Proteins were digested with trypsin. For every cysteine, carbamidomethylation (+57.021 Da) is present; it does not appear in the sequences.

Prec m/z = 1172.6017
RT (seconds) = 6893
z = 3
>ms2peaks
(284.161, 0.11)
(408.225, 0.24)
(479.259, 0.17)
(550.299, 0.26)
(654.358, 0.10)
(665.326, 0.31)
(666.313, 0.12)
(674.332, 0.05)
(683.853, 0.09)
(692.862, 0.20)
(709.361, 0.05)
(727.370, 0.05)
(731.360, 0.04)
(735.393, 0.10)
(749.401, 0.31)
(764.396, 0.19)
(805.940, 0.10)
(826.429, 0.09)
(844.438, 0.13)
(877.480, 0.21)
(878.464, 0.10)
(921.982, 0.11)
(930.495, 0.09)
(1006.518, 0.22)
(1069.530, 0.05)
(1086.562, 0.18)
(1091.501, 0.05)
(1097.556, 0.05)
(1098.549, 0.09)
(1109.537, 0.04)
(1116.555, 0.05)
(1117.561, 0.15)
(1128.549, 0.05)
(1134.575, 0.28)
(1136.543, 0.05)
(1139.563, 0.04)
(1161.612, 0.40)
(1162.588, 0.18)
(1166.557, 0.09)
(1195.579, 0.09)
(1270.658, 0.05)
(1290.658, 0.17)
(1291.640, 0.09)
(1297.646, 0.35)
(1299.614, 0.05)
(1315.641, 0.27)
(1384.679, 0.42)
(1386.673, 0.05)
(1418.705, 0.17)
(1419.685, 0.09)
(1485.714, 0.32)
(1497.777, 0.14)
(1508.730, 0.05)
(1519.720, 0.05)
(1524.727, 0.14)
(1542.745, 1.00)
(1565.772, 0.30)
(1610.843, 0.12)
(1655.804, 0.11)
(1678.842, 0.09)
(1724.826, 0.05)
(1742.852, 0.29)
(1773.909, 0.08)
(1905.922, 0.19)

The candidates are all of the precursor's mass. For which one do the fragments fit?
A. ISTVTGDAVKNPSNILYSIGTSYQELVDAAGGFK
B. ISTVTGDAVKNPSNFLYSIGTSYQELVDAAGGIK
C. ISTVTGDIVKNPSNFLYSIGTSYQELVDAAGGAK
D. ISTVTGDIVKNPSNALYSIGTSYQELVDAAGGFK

The answer is A, ISTVTGDAVKNPSNILYSIGTSYQELVDAAGGFK. Matched ions (b and y): 25 for A, 7 for B, 3 for C and 22 for D.

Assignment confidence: very high, 99%
Fragment assignments:
* 284.16 = b3-H2O
* 408.23 = y4
* 479.26 = y5
* 550.30 = y6
* 665.33 = y7
* 674.33 = b7
* 683.85 = b14-H2O 2+
* 692.86 = b14 2+
* 727.37 = b8-H2O
* 749.40 = b15 2+
* 764.40 = y8
* 805.94 = b16 2+
* 826.43 = b9-H2O
* 844.44 = b9
* 877.48 = y9
* 878.46 = b17-H2O 2+
* 921.98 = b18-H2O 2+
* 1006.52 = y10
* 1086.56 = b11
* 1116.56 = y11-H2O
* 1117.56 = y11-NH3
* 1134.58 = y11
* 1270.66 = b13
* 1297.65 = y12
* 1384.68 = b14
* 1485.71 = y14
* 1497.78 = b15
* 1524.73 = y15-H2O
* 1542.75 = y15
* 1610.84 = b16
* 1655.80 = y16
* 1724.83 = y17-H2O
* 1742.85 = y17
* 1773.91 = b17
* 1905.92 = y18